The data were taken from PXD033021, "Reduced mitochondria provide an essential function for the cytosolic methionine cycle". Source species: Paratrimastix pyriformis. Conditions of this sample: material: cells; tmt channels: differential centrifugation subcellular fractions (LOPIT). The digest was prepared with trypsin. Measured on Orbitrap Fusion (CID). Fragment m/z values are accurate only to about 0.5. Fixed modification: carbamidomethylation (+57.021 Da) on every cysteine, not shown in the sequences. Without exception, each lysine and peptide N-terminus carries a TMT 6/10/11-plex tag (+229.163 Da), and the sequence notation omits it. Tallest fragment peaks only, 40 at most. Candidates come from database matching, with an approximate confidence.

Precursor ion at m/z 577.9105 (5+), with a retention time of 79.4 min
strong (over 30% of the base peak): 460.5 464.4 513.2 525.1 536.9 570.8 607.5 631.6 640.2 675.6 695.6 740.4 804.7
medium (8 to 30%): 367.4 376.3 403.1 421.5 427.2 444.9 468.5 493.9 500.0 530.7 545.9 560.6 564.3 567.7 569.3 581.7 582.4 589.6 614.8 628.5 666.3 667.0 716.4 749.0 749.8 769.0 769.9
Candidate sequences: {"EGRPSGDAYVQFATEEDAKK": 0.99}
Mods: only the fixed ones
Calculated monoisotopic mass: 2884.5175 Da
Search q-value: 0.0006
Neutral mass: 2884.516 Da
Residues the ladder does not order: E1-Y9, A13-E15, D17-A18
Matched peaks: 376.3 (y1) | 367.4 (y2^2+) | 460.5 (y4^2+) | 525.1 (y5^2+) | 675.6 (y8^2+) | 749.0 (y9^2+) | 581.7 (b9^2+) | 631.6 (b10^2+) | 695.6 (b11^2+) | 769.0 (b12^2+) | 804.7 (y3 or b13^2+)